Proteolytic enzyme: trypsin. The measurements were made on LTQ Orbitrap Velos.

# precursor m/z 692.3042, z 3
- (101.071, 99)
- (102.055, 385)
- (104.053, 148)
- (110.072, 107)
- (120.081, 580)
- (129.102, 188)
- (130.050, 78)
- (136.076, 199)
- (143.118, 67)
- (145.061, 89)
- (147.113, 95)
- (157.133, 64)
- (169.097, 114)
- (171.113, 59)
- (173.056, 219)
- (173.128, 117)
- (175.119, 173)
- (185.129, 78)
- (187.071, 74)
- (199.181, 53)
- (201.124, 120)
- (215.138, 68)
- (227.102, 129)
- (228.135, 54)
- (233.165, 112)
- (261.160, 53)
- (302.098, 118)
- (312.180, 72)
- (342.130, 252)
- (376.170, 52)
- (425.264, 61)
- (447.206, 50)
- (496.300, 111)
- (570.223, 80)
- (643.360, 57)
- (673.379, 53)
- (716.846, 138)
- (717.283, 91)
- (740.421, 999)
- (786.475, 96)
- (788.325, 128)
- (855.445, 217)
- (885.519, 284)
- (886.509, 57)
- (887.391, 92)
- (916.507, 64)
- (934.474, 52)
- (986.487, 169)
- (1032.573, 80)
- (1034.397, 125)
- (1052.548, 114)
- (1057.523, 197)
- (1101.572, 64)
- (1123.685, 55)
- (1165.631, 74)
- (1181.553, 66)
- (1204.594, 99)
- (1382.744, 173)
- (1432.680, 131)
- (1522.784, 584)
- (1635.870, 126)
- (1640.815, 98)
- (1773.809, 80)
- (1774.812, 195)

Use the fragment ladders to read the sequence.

For precursor m/z 692.3042 and charge 3+: neutral mass 2073.891 Da.

y-ion ladder, read starting at the C-terminus, from H2O plus a proton (19.018):
y1 175.119: +156.101 = R
y2 312.180: +137.061 = H
y3 425.264: +113.084 = L/I
y4 496.300: +71.036 = A
y5 643.360: +147.060 = F
y6 740.421: +97.061 = P
y7 855.445: +115.024 = D
y8 986.487: +131.042 = M
y9 1057.523: +71.036 = A
y10 1204.594: +147.071 = F
y12 1432.680: +228.086 = a gap (could be M + P, or N + N, in either order)
y? 1773.809: +341.129 = a stretch that the mass alone does not identify
Delta mass, final y ion to intact peptide (MH+): 301.09 = a gap (could be D + W, in either order)

Reading the b ions from the N-terminus, with a proton (1.007) as the start:
b2 173.056: +172.049 = a gap (could be D + G, in either order)
b3 302.098: +129.042 = E

What the steps support is {172.049}E{341.129}{228.086}FAMDPFALHR; they leave the rest open. L stands for leucine or isoleucine, which have the same mass.

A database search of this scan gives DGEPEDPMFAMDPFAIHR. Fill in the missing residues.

DG accounts for the 172.049 gap (calc. 172.048).
PED accounts for the 341.129 gap (calc. 341.122).
PM accounts for the 228.086 gap (calc. 228.093).
The whole peptide comes to 2073.892 Da, against 2073.891 measured.

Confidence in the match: confident, 99%
Peak labels:
imm E 102.06
imm M 104.05
imm H 110.07
imm F 120.08
a2 145.06
internal-AI-CO 157.13
b2 173.06
y1 175.12
internal-AI 185.13
internal-GE 187.07
internal-EP 227.10
b3 302.10
y2 312.18
internal-PED 342.13
internal-PMF 376.17
y3 425.26
internal-PMFA 447.21
y4 496.30
internal-PEDPM 570.22
y5 643.36
y12++ 716.85
y6 740.42
y7 855.45
y8 986.49
y9 1057.52
y10 1204.59
y12 1432.68
y15 1773.81